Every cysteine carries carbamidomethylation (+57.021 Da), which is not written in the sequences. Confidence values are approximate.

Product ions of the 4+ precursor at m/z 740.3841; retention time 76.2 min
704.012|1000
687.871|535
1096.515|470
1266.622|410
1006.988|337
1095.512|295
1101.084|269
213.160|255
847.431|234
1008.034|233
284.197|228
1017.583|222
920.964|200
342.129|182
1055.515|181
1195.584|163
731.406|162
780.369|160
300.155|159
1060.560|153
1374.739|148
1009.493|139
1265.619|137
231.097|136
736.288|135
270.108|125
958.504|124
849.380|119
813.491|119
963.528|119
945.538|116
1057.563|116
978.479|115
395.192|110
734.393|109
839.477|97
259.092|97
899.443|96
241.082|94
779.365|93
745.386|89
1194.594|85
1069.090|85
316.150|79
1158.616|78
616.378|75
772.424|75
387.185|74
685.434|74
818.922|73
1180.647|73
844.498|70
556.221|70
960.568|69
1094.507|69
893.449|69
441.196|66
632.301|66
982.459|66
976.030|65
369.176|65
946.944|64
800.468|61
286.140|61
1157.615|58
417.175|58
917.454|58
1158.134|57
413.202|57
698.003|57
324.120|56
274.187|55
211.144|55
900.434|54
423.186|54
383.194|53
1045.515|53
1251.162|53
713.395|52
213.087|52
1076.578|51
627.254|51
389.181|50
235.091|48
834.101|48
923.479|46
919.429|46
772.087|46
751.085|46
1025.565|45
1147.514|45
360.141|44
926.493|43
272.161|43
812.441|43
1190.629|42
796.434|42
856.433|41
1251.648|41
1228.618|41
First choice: EETVDALSVVARPVEGM[+15.9949]VDTLDELKAR (confidence 0.99)
Modifications: oxidation on M17
Molecular formula: C125H212N34O46S
Monoisotopic mass: 2957.5016 Da
Error: +1.9 ppm
Share of listed intensity explained: 25%
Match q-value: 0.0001
Neutral mass: 2957.507 Da
Order not shown by the fragments: D5-A6, A11-V18, E23-R27
Fragment ions: 1101.084 (y20(2+)); 1008.034 (y18(2+)); 342.129 (b3-H2O); 731.406 (y6); 1060.560 (y9); 231.097 (a2); 958.504 (y17(2+)); 945.538 (y8); 1057.563 (y19(2+)); 734.393 (y20(3+)); 259.092 (b2); 241.082 (b2-H2O); 1069.090 (y20-CH4SO(2+)); 316.150 (internal-TVD); 616.378 (y5); 772.424 (y21(3+) isotope); 387.185 (internal-TVDA); 844.498 (y7); 556.221 (b5-H2O); 441.196 (b4-H2O); 976.030 (y18-CH4SO(2+)); 286.140 (internal-VDA); 1157.615 (y21(2+)); 383.194 (internal-PVEG); 713.395 (y6-H2O); 834.101 (y23(3+)); 772.087 (y21(3+)); 1025.565 (y19-CH4SO(2+)); 360.141 (b3); 272.161 (internal-ALS)
Likely co-fragmented peptide: LGEYGFQNALIVR (2+, m/z 740.40): 274.187 (y2); 300.155 (b3); 685.434 (y6); 813.491 (y7); 960.568 (y8); 1017.583 (y9); 1180.647 (y10)

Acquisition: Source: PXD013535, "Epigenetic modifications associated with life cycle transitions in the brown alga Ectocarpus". Taxon: Ectocarpus siliculosus. The study surveys histone post-translational modifications in the brown alga Ectocarpus by mass spectrometry of gel-purified histones. It combines this census with ChIP-seq and RNA-seq of sporophyte and gametophyte generations to relate histone marks to generation-biased gene expression. The deposited runs are identification runs. Sample details: strain: Ec32; material: histones from isolated nuclei; extract: acid-extracted histones, SDS-PAGE gel band, protease digest. Digestion protease: trypsin. Instrument: Q Exactive HF-X; fragmentation: HCD.